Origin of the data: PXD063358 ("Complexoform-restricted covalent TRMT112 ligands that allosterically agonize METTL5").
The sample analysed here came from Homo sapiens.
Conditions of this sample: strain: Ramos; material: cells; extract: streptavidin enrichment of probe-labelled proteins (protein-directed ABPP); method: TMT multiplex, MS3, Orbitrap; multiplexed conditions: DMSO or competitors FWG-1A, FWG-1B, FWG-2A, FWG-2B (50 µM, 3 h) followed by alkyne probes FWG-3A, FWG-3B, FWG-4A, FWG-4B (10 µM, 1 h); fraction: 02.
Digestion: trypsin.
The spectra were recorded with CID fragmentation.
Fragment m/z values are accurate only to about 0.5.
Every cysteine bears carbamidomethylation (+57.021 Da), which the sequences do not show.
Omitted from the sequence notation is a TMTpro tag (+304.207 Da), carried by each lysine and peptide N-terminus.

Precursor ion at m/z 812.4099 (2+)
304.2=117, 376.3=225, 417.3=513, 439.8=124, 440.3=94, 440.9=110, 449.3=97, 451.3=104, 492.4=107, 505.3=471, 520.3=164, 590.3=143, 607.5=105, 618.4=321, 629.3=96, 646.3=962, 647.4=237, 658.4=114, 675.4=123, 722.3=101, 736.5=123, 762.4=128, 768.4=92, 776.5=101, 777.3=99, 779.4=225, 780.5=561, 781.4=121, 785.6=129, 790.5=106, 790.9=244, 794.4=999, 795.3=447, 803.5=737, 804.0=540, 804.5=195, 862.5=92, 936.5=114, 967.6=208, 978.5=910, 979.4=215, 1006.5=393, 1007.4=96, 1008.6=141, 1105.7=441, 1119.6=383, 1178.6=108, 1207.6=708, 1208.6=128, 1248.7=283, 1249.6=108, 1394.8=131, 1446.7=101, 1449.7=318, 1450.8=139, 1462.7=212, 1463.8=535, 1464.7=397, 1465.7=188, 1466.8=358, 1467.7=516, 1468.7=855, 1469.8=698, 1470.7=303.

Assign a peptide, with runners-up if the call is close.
{"AELGSTDNDLER": 0.99}

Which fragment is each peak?
* 304.2 = y2
* 417.3 = y3
* 646.3 = y5
* 862.5 = y7
* 1006.5 = y9
* 1119.6 = y10
* 1248.7 = y11
* 376.3 = b1
* 505.3 = b2
* 618.4 = b3
* 675.4 = b4
* 762.4 = b5
* 978.5 = b7
* 1207.6 = b9
* 1449.7 = b11
* 629.3 = y5-NH3
* 803.5 = p-H2O(2+)
* 647.4 = y5 isotope
* 979.4 = b7 isotope
* 1007.4 = y9 isotope
* 1208.6 = b9 isotope
* 1249.6 = y11 isotope
* 1450.8 = b11 isotope

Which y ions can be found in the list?
y2, y3, y5, y7, y9, y10 and y11.

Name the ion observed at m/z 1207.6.
The signal at m/z 1207.6 is annotated b9: the first 9 residues (AELGSTDND), charge 1+.

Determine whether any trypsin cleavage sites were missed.
No missed sites.